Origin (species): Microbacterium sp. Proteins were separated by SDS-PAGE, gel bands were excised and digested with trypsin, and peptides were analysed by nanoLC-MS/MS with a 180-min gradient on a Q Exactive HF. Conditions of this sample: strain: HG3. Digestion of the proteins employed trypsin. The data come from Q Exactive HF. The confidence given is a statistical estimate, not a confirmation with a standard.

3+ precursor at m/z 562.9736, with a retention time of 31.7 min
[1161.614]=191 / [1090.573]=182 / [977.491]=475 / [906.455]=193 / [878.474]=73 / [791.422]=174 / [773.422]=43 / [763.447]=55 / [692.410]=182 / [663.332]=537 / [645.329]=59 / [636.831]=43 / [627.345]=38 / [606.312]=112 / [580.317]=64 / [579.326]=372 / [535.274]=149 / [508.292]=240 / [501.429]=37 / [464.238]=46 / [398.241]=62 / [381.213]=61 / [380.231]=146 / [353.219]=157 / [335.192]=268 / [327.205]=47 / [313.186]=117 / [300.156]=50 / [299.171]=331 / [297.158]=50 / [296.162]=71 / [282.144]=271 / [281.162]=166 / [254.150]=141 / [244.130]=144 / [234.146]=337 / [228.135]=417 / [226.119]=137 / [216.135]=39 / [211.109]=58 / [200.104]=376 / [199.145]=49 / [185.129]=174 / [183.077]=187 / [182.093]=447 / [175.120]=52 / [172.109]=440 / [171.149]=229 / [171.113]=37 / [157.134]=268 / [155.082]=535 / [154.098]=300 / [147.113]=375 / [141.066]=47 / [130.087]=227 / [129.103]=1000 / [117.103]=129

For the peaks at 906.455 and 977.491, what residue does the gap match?
Delta = 71.036; match: alanine (A) (residue mass 71.037).

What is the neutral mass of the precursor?
Applying (m/z − 1.00728) × 3 yields 1685.899 Da.

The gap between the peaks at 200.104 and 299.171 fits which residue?
The spacing of 99.067 matches valine (V), whose residue mass is 99.068.

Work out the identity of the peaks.
129.103 [y1-H2O], 130.087 [y1-NH3], 147.113 [y1], 157.134 [internal-AL-CO], 171.113 [internal-AV], 171.149 [internal-VV-CO], 172.109 [a2], 182.093 [b2-H2O], 183.077 [b2-NH3], 185.129 [internal-AL], 199.145 [internal-VV], 200.104 [b2], 216.135 [y2-H2O], 228.135 [internal-VQ], 234.146 [y2], 244.130 [internal-DK], 281.162 [b3-H2O], 282.144 [b3-NH3], 299.171 [b3], 300.156 [internal-LAD], 313.186 [internal-QAL], 327.205 [internal-VVQ], 335.192 [y3], 380.231 [b4-H2O], 381.213 [b4-NH3], 398.241 [b4], 464.238 [y4], 508.292 [b5-H2O], 535.274 [y5], 579.326 [b6-H2O], 580.317 [b6-NH3], 606.312 [y6], 636.831 [y13-NH3^2], 663.332 [y7], 692.410 [b7-H2O], 763.447 [b8-H2O], 773.422 [y8-H2O], 791.422 [y8], 878.474 [b9-H2O], 906.455 [y9], 977.491 [y10], 1090.573 [y11], 1161.614 [y12]

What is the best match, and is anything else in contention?
QAVVQALADKGAAETSK (0.99)

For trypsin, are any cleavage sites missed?
No cut occurred after K10, so the count is 1.